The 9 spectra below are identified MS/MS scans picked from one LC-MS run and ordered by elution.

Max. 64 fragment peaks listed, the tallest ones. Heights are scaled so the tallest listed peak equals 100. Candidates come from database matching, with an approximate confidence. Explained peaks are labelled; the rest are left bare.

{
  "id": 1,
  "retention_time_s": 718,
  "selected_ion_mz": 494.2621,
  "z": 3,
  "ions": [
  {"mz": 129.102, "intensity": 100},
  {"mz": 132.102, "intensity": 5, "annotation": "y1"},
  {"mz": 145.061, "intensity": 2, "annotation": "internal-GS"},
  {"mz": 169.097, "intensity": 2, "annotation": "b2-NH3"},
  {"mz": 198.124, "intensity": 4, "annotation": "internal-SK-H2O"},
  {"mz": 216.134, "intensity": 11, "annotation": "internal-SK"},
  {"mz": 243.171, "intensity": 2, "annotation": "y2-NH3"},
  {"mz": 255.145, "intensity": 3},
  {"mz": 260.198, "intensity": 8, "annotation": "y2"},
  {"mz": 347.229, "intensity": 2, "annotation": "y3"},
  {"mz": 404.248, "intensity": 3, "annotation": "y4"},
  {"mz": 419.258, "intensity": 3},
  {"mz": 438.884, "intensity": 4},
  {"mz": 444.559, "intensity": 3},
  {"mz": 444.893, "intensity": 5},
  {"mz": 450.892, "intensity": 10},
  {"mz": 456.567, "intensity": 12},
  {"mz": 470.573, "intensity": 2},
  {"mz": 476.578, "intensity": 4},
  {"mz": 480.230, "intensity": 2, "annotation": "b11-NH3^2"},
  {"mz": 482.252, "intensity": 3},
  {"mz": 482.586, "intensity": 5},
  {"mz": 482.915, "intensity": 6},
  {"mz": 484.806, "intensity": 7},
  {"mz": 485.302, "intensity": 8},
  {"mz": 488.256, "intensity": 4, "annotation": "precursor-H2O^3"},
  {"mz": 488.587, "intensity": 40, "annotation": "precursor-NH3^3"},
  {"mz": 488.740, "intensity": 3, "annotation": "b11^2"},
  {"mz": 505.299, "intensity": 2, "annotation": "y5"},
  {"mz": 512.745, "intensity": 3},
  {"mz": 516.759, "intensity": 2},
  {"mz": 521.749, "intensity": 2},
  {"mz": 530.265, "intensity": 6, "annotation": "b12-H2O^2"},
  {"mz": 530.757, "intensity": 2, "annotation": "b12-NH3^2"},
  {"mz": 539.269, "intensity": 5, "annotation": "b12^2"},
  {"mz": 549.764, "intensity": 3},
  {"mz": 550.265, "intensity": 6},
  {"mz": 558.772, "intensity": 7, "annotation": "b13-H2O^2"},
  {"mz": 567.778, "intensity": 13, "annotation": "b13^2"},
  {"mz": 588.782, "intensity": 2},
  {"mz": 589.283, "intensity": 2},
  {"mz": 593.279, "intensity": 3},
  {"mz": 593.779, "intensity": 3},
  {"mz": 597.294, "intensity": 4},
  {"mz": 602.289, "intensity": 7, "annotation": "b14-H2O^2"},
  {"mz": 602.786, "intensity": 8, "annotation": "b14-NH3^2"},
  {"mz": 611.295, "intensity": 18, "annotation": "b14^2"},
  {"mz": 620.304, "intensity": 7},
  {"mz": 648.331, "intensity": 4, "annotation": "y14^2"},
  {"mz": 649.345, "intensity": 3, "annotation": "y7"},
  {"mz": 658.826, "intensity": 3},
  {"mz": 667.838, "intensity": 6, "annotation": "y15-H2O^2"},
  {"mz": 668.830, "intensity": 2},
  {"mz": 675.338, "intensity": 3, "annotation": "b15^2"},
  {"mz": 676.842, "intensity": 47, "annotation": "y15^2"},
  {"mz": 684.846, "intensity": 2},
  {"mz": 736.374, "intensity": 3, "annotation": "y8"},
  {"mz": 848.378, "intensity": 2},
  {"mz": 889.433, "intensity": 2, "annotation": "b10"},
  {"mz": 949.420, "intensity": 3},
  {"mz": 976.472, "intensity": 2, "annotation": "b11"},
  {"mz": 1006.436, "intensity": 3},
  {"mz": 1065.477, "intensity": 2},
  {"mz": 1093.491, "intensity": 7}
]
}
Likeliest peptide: KGGSRSTASGSTGSKL
Estimated probability: 99%
Alternatives: none
Precursor error: +0.2 ppm
Bonds covered: 10 of 15

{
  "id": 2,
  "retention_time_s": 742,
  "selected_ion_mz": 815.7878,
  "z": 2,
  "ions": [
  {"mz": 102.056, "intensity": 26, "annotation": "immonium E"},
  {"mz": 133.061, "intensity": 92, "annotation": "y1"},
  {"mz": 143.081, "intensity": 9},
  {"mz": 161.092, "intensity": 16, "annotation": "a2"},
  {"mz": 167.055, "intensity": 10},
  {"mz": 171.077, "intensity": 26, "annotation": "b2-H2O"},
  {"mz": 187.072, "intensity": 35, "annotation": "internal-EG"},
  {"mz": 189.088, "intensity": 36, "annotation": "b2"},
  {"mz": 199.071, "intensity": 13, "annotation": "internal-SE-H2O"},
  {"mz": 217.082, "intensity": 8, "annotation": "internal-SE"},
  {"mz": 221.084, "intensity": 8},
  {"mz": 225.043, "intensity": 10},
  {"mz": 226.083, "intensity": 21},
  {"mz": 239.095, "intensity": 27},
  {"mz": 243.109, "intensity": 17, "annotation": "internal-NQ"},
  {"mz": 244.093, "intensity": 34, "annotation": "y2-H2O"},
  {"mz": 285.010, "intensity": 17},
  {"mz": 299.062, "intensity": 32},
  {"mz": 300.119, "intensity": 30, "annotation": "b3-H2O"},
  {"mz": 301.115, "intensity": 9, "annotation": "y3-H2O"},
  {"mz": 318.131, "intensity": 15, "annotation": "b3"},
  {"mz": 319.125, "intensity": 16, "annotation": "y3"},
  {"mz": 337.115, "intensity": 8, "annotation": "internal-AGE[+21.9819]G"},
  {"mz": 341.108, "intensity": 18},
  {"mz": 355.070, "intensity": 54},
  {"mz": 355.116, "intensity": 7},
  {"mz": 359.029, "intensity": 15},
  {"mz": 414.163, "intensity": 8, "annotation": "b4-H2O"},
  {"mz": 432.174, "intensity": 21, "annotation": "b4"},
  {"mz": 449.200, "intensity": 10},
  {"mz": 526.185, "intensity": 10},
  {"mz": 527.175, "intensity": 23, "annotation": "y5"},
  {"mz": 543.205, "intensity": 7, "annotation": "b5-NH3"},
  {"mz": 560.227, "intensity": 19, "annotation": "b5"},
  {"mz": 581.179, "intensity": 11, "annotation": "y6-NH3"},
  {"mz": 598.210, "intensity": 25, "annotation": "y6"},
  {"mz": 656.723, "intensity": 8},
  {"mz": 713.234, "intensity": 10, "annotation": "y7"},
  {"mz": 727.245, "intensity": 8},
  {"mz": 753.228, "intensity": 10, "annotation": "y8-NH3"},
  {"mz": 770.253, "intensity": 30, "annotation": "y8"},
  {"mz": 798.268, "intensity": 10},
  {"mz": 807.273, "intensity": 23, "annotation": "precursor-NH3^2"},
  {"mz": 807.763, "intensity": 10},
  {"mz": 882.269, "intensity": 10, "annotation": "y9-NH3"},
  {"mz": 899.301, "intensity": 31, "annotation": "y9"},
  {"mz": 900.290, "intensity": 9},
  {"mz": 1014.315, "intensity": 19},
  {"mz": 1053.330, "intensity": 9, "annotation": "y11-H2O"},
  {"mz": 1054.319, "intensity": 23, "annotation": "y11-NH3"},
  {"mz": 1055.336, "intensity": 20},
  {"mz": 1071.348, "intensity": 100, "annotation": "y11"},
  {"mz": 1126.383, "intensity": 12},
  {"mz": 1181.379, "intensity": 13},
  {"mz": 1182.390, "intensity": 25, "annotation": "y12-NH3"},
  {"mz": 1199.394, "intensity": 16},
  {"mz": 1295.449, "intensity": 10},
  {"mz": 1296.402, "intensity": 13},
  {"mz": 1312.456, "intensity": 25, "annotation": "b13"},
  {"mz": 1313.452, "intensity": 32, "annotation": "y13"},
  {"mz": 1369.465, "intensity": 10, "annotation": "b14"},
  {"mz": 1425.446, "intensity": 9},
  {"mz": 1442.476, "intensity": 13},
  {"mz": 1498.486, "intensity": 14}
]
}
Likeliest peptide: TSENQGDEGDAGEGEN and a sodium ion in place of a proton (+21.982 Da), position not fixed by the fragments
Estimated probability: 90%
Alternatives: none

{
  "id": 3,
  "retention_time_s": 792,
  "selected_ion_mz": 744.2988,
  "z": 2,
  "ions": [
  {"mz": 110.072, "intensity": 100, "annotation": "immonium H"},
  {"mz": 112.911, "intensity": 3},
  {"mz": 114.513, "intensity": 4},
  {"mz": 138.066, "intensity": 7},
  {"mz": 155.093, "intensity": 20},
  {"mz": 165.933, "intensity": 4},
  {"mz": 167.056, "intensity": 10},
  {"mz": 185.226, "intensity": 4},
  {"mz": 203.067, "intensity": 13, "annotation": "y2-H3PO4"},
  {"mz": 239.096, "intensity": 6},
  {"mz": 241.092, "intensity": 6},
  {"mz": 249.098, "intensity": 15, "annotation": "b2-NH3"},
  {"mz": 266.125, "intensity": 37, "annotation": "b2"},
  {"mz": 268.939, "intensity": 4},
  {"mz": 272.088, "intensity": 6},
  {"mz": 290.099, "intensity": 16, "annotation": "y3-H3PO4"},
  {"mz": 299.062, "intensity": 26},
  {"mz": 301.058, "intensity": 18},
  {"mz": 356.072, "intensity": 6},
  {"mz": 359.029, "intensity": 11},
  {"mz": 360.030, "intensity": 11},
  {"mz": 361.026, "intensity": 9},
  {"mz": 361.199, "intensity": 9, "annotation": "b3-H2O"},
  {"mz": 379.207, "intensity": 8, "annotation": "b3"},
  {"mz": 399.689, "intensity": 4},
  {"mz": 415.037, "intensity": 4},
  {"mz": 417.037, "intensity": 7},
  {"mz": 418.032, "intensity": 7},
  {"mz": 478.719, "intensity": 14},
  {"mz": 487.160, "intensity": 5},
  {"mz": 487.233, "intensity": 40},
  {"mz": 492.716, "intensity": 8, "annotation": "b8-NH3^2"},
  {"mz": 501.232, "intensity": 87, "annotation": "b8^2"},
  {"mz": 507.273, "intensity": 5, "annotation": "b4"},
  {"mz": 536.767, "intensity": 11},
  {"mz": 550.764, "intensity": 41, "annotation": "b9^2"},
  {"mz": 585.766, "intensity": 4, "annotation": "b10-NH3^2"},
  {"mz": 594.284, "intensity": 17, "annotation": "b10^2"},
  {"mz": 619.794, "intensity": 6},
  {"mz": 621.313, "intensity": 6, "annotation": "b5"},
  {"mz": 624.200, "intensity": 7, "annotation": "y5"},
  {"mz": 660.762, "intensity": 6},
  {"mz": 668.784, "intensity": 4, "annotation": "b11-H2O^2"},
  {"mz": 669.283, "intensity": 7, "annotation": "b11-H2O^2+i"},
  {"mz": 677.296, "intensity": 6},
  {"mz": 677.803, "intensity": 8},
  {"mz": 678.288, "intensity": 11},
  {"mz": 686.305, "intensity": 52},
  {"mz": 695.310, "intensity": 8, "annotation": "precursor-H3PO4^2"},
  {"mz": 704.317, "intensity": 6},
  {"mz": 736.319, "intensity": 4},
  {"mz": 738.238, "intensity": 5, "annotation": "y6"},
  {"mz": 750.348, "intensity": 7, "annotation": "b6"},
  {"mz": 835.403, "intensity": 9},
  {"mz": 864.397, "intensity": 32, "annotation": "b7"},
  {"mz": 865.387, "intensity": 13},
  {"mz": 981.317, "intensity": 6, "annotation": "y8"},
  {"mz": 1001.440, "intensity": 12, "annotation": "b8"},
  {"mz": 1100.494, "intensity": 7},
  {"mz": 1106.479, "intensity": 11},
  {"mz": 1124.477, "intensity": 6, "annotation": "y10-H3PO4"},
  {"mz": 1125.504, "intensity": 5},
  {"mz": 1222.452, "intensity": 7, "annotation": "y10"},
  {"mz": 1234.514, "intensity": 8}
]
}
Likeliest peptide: HQLQNENHVSS[+79.9663]D
Estimated probability: 90%
Alternatives: HQLQNENHVS[+79.9663]SD (confidence 5%)
Precursor error: -0.5 ppm
Bonds covered: 9 of 11

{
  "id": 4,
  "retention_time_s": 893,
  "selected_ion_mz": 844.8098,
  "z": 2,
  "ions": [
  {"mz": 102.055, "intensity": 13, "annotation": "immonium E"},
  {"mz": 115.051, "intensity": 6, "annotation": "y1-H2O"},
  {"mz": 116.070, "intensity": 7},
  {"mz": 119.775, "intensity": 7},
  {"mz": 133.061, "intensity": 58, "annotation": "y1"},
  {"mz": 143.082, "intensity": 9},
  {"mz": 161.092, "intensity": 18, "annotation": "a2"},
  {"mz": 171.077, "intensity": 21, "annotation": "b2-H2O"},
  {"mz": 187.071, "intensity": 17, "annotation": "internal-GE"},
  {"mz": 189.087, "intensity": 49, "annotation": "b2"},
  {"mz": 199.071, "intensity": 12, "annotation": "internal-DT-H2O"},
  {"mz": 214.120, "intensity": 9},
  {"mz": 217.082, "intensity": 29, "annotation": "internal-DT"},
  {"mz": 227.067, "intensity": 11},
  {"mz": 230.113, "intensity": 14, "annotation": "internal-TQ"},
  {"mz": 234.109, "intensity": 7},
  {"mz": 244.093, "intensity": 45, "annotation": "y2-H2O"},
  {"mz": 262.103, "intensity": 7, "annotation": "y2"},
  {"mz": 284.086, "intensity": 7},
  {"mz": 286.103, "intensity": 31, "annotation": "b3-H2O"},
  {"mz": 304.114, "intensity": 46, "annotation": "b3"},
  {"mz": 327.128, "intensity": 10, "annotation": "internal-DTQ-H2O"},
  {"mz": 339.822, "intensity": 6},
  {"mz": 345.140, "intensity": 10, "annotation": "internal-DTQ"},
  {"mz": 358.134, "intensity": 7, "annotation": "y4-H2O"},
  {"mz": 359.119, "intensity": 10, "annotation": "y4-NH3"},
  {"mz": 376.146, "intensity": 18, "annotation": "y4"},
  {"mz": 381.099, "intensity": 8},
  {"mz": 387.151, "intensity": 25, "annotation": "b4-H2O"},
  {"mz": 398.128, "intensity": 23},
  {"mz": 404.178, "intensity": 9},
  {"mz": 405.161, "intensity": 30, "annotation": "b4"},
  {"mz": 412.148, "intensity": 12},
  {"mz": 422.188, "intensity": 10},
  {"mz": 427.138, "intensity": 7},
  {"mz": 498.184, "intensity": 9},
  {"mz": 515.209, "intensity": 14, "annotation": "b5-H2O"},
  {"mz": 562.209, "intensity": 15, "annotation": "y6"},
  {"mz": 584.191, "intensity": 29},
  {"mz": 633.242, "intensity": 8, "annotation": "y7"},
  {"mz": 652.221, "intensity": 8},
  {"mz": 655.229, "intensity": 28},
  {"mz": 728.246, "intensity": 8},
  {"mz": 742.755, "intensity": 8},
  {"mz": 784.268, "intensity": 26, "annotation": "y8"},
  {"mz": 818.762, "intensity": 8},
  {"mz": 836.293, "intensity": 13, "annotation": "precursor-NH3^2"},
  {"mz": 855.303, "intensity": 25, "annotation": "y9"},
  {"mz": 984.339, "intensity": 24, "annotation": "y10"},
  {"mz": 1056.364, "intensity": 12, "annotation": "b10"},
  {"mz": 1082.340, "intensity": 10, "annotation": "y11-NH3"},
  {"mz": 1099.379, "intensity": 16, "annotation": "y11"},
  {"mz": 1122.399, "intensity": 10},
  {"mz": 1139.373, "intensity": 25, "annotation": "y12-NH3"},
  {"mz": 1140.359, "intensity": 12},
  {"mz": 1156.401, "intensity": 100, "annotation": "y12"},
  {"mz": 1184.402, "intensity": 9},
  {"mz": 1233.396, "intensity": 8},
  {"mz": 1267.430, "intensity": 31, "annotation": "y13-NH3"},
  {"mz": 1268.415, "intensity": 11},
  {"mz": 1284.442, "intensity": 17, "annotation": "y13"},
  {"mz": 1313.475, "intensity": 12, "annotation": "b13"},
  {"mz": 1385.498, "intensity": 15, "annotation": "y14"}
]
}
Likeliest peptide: TSDTQGDEAEAGEGGEN with a sodium ion in place of a proton (+21.982 Da) (unlocalised)
Estimated probability: 90%
Alternatives: none

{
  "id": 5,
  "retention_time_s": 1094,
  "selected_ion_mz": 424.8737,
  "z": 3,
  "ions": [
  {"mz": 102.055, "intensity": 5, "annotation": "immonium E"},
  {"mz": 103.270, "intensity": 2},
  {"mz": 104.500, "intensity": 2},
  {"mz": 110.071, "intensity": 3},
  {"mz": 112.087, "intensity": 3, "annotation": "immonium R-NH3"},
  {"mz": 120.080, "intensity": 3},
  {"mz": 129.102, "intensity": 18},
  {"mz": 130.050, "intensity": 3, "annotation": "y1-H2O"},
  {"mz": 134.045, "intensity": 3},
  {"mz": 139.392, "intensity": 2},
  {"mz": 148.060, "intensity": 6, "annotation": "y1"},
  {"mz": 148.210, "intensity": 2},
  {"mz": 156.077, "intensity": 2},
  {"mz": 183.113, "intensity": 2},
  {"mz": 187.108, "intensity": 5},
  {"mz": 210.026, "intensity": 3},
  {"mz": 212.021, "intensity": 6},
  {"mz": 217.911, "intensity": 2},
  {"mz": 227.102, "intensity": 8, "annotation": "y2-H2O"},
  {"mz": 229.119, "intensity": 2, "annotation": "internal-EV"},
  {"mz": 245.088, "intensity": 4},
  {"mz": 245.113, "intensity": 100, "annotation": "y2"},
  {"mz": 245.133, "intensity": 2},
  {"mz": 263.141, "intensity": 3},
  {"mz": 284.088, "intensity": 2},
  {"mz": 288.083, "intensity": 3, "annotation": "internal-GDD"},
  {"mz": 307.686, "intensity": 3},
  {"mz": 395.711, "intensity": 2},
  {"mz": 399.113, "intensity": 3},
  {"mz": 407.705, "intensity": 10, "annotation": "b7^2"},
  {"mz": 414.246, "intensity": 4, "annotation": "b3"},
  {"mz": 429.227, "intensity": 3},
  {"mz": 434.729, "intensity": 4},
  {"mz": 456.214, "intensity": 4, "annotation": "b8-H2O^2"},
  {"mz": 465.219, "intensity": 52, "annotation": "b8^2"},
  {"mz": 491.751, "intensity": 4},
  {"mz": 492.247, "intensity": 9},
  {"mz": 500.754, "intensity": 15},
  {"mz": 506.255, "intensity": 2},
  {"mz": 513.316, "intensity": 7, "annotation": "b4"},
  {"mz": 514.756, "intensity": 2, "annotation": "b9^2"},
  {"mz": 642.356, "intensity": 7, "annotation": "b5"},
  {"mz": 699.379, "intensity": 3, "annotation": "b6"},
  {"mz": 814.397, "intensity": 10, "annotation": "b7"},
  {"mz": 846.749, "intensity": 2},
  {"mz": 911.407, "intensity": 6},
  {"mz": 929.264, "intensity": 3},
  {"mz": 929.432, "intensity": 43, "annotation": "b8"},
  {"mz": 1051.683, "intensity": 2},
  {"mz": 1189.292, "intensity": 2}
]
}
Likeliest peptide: RKEVEGDDVPE
Estimated probability: 99%
Alternatives: none
Precursor error: -0.1 ppm
Bonds covered: 8 of 10

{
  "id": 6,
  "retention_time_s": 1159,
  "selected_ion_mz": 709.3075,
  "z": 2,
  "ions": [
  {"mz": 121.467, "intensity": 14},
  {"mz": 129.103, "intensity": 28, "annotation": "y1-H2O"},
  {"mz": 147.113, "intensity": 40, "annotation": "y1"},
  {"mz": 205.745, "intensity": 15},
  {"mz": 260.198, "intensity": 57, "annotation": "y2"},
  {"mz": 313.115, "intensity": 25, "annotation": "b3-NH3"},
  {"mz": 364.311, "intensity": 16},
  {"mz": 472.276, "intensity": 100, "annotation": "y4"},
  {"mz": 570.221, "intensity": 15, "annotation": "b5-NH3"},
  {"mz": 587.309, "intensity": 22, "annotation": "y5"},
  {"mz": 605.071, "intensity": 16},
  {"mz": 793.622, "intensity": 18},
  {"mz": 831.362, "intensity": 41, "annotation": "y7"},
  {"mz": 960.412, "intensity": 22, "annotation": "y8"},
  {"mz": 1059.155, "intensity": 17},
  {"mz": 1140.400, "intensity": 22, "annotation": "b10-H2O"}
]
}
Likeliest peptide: QSNQEDEDPDIK
Estimated probability: 99%
Alternatives: none
Precursor error: -0.0 ppm
Bonds covered: 6 of 11

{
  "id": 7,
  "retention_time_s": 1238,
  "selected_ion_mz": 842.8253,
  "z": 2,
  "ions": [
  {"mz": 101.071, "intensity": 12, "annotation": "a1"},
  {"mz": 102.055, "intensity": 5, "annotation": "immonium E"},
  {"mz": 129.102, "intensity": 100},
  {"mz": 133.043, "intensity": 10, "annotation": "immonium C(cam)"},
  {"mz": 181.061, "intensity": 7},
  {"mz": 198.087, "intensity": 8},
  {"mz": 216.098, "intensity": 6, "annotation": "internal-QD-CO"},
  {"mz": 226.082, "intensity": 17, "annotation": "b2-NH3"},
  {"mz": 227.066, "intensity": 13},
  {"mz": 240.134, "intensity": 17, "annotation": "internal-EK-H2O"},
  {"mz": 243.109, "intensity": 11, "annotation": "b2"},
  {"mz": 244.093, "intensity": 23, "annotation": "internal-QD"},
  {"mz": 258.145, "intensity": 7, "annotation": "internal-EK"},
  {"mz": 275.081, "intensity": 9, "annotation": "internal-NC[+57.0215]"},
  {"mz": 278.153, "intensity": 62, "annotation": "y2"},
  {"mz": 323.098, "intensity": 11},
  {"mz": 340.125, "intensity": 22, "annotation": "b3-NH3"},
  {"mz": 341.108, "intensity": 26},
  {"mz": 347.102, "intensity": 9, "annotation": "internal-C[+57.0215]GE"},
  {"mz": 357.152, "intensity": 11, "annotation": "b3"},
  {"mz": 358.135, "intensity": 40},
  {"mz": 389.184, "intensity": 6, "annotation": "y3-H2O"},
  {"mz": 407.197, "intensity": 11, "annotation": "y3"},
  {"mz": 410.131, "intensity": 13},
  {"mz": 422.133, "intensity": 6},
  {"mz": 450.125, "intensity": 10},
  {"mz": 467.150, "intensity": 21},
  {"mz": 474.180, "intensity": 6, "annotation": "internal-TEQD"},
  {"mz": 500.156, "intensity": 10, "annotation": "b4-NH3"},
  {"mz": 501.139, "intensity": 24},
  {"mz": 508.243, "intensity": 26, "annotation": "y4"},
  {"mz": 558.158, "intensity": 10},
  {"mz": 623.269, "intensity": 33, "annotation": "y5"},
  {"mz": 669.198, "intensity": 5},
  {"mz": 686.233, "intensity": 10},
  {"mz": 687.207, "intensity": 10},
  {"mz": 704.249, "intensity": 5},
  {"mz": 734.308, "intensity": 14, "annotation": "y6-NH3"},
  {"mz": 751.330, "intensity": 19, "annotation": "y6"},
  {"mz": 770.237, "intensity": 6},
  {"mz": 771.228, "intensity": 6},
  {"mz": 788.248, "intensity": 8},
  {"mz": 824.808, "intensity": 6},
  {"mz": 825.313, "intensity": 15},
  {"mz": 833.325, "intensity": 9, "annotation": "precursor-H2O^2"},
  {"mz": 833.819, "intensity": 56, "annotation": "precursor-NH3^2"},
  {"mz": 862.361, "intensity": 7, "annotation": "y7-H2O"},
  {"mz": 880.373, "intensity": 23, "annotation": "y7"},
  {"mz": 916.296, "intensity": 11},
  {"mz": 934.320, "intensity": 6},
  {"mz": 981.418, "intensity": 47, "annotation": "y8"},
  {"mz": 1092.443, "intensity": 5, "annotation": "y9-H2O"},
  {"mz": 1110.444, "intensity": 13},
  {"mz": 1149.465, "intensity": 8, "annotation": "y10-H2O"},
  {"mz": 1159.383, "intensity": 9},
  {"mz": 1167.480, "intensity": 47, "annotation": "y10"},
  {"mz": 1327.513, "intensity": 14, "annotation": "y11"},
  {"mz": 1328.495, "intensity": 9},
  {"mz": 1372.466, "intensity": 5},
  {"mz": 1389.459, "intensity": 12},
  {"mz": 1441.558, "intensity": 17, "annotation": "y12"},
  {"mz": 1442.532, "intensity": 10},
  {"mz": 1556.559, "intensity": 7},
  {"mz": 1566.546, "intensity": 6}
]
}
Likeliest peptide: QNNC[+57.0215]GETEQDTEKM as its M+1 isotope
Estimated probability: 90%
Alternatives: none
Bonds covered: 10 of 13

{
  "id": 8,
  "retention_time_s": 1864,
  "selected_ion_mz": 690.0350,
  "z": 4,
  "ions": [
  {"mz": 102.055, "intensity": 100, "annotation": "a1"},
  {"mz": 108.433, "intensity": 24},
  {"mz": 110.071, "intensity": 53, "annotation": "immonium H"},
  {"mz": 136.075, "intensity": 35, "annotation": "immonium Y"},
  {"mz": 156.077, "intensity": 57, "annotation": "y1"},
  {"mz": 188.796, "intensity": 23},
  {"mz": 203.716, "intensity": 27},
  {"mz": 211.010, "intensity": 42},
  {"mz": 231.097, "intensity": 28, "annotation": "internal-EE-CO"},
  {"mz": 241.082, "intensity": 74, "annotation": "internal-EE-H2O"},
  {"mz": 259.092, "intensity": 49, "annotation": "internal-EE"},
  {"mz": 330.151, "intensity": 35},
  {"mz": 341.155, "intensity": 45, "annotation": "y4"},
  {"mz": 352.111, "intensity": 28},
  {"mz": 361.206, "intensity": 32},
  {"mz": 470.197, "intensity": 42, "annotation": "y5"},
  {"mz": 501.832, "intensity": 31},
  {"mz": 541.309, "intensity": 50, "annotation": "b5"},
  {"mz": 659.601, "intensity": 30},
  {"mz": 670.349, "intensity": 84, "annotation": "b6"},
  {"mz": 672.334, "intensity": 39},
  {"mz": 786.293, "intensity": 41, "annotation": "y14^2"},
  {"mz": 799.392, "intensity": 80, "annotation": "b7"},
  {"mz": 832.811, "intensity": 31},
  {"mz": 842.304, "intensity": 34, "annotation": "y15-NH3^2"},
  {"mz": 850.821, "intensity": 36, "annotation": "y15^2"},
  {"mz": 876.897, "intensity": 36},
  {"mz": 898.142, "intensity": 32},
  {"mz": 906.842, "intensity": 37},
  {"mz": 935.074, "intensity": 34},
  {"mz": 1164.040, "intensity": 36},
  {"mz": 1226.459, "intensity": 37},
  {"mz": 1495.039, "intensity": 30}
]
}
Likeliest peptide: ERIAAEEEEENDGHYQEEEEGGAH
Estimated probability: 90%
Alternatives: none
Precursor error: +1.4 ppm
Bonds covered: 8 of 23

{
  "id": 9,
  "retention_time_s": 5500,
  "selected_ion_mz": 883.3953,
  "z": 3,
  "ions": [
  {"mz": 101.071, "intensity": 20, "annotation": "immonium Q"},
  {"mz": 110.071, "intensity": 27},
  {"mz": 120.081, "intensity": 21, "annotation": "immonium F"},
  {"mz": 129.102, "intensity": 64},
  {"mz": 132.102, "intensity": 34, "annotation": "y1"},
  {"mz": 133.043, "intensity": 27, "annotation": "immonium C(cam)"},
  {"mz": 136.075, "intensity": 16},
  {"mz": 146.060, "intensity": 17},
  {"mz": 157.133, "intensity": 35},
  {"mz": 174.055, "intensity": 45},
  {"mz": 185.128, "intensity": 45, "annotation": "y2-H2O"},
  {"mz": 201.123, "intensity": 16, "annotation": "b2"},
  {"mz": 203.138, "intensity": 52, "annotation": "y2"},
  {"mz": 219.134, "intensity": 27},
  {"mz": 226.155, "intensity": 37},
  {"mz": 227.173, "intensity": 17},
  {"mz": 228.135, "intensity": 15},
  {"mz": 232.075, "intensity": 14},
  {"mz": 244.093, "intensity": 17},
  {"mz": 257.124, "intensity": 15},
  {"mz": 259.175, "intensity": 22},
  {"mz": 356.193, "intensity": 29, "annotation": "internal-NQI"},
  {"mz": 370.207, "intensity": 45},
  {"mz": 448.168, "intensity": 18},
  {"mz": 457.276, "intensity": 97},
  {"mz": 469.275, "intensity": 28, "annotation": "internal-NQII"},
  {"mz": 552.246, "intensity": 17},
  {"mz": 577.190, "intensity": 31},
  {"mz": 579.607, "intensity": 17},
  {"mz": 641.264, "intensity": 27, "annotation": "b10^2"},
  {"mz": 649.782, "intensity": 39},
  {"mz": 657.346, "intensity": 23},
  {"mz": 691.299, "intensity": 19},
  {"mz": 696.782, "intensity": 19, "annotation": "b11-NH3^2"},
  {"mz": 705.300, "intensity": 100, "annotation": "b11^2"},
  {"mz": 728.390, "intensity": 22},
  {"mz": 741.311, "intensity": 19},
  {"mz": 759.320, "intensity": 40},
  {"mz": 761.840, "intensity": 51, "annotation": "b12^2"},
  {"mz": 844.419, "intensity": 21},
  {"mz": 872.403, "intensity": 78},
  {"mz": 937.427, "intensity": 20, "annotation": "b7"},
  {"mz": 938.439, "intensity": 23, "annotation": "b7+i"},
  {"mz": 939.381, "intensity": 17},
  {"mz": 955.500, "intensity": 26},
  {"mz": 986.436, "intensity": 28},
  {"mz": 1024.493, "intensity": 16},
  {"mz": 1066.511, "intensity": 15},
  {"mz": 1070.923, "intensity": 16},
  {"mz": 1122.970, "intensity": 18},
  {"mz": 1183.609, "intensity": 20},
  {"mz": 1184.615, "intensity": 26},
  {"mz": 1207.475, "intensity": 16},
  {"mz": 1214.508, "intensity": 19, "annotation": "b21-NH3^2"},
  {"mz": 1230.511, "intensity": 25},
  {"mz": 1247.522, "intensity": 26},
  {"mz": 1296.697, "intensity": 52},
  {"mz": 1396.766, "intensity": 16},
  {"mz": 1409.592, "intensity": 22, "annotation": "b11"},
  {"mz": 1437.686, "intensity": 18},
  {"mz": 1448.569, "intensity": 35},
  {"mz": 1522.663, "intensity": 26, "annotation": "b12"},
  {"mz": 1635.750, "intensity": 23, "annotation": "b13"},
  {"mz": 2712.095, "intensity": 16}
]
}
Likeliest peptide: LSC[+57.0215]C[+57.0215]RFLDDNQIITSSGDTTC[+57.0215]AL as its M+1 isotope
Estimated probability: 90%
Alternatives: none
Bonds covered: 8 of 22

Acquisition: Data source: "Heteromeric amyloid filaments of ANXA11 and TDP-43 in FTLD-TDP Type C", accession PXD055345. Sample species: Homo sapiens. Digest: chymotrypsin. The instrument was Q Exactive Plus, and the fragmentation method was HCD.